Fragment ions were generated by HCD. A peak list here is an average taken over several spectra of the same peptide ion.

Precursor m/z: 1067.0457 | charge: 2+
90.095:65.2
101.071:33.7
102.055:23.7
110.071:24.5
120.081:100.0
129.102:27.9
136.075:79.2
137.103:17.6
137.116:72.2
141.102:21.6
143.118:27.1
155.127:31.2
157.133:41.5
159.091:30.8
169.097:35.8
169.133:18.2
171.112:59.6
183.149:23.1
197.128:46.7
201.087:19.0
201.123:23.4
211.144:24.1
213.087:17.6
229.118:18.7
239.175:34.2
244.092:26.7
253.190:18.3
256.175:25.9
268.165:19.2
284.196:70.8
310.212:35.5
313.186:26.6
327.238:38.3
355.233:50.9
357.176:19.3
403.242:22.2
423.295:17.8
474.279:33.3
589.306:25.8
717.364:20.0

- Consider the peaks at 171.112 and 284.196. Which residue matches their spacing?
  Subtraction gives 113.084, which matches the residue mass of leucine or isoleucine (L/I) (113.084).

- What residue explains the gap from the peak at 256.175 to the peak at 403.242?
  Difference 147.067, in line with phenylalanine (F) (residue mass 147.068).

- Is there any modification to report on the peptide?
  Yes, the following: a heavy SILAC label on K19.

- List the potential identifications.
  LGLALAEDEIDYLQDAFTK[Label:13C(6)15N(2)] [confident]

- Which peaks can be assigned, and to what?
  101.071 -> Q immonium, 102.055 -> E immonium, 120.081 -> F immonium, 136.075 -> Y immonium, 137.116 -> y1-H2O, 143.118 -> a2, 155.127 -> y1, 171.112 -> b2, 256.175 -> y2, 284.196 -> b3, 327.238 -> a4, 355.233 -> b4, 357.176 -> int. LQD, 403.242 -> y3, 474.279 -> y4, 589.306 -> y5, 717.364 -> y6

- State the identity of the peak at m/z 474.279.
  Assignment for m/z 474.279: y4, i.e. the last 4 residues (AFTK), charge 1+.

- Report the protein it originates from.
  Phosphoribosylformylglycinamidine synthase (purL, P15254), residues 178 to 196.

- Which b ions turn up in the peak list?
  b2, b3 and b4.

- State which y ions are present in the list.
  y1, y2, y3, y4, y5 and y6.